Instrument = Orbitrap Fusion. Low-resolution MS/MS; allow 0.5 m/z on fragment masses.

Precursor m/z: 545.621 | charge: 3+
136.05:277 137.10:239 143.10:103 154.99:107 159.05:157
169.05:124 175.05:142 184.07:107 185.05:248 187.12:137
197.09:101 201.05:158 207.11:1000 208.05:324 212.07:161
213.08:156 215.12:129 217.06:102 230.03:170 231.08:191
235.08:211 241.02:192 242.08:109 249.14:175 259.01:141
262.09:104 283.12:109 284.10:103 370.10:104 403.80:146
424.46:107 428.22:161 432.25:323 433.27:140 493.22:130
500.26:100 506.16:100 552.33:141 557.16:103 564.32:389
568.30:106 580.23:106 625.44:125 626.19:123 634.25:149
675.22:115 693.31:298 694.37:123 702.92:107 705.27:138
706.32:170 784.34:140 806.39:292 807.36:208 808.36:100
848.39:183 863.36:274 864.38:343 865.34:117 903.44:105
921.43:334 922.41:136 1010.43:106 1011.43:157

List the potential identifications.
AGTGVDNVDLEAATR(+10.01)K(+8.01)
Conf.: near certain

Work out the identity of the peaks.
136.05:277[none] 137.10:239[none] 143.10:103[none] 154.99:107[y1] 159.05:157[none]
169.05:124[none] 175.05:142[none] 184.07:107[none] 185.05:248[none] 187.12:137[none]
197.09:101[none] 201.05:158[none] 207.11:1000[none] 208.05:324[none] 212.07:161[b3-H2O]
213.08:156[none] 215.12:129[none] 217.06:102[none] 230.03:170[b3] 231.08:191[none]
235.08:211[none] 241.02:192[none] 242.08:109[none] 249.14:175[none] 259.01:141[none]
262.09:104[none] 283.12:109[none] 284.10:103[none] 370.10:104[none] 403.80:146[y7(2+)]
424.46:107[none] 428.22:161[none] 432.25:323[none] 433.27:140[none] 493.22:130[y4]
500.26:100[none] 506.16:100[none] 552.33:141[none] 557.16:103[none] 564.32:389[y5]
568.30:106[none] 580.23:106[none] 625.44:125[y11(2+)] 626.19:123[none] 634.25:149[none]
675.22:115[none] 693.31:298[y6] 694.37:123[y6 iso1] 702.92:107[none] 705.27:138[none]
706.32:170[none] 784.34:140[none] 806.39:292[y7] 807.36:208[none] 808.36:100[none]
848.39:183[none] 863.36:274[none] 864.38:343[none] 865.34:117[none] 903.44:105[none]
921.43:334[y8] 922.41:136[y8 iso1] 1010.43:106[none] 1011.43:157[none]

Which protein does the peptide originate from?
D-3-phosphoglycerate dehydrogenase (PHGDH, O43175), residues 76 to 91.

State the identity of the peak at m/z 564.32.
That's y5 at m/z 564.32, in other words the last 5 residues (AATRK), charge 1+.

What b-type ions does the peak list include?
b3.

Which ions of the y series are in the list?
y1, y4, y5, y6, y7, y8 and y11.